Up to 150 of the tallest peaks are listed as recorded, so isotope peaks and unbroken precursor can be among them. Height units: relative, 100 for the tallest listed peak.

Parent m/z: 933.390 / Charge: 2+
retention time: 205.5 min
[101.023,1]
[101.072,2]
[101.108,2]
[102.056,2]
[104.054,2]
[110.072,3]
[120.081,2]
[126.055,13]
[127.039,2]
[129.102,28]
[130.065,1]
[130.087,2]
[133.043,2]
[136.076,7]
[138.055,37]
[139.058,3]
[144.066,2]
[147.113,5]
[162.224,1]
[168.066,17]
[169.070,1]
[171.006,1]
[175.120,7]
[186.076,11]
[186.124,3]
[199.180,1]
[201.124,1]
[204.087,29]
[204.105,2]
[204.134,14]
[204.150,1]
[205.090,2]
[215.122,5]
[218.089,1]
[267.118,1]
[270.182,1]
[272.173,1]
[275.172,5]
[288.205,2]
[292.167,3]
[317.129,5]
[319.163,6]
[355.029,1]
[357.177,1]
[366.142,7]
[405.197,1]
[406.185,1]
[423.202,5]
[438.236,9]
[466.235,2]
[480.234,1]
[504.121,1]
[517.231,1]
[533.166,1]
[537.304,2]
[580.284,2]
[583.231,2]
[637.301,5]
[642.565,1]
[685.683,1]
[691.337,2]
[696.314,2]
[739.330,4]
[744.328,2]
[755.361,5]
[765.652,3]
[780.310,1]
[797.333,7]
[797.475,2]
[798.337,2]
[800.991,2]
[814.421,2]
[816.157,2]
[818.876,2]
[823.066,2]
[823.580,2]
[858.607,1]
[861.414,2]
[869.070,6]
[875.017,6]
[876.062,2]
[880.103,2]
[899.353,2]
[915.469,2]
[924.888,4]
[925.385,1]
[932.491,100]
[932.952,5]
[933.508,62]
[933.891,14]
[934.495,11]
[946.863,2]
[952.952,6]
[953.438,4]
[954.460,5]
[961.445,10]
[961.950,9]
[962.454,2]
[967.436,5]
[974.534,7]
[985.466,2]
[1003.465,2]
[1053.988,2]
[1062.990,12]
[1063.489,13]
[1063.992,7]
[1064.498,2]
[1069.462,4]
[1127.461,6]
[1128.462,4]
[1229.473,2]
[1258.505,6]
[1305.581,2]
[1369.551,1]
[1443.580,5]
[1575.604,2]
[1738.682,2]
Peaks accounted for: 147.11 (y1); 204.13 (y2); 319.16 (y3); 466.24 (y4); 580.28 (y5); 637.30 (y6); 797.33 (y7); 967.44 (y9); 1127.46 (y10); 1258.51 (y11); 1443.58 (y13); 292.17 (b2); 423.20 (b3); 480.23 (b4); 739.33 (b6); 899.35 (b7); 1069.46 (b9); 1229.47 (b10); 129.10 (y1-H2O); 130.09 (y1-NH3); 186.12 (y2-H2O); 780.31 (y7-NH3); 1369.55 (y12-NH3); 405.20 (b3-H2O); 406.19 (b3-NH3); 101.11 (a1); 924.89 (precursor-NH3^2); 317.13 (internal MGQ); 101.07 (immonium Q); 104.05 (immonium M); 120.08 (immonium F); 133.04 (immonium C(cam)); 136.08 (immonium Y); 798.34 (y7 isotope); 925.39 (precursor-NH3^2 isotope); 1128.46 (y10 isotope)
Proposed peptide: KYMGQMC(cam)GLC(cam)GNFDGK
P(correct): 0.99
Also possible: none in contention
PTMs: carbamidomethylation on C7 and carbamidomethylation on C10
Elemental formula: C77H120N22O24S4
Calculated monoisotopic mass: 1864.7729 Da
Explained intensity: 23%
Cleavages seen: 13 of 15
Protein match: Mucin-6 (MUC6, Q6W4X9)
Residues: 167-182
Organism: Homo sapiens
Neutral mass: 1864.765 Da
Residues whose order the peaks leave open: K1-Y2, G8-L9

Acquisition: The sample was sourced from Homo sapiens. Sample conditions: material: ejaculated spermatozoa. enzyme=trypsin. Fragmentation was done with HCD.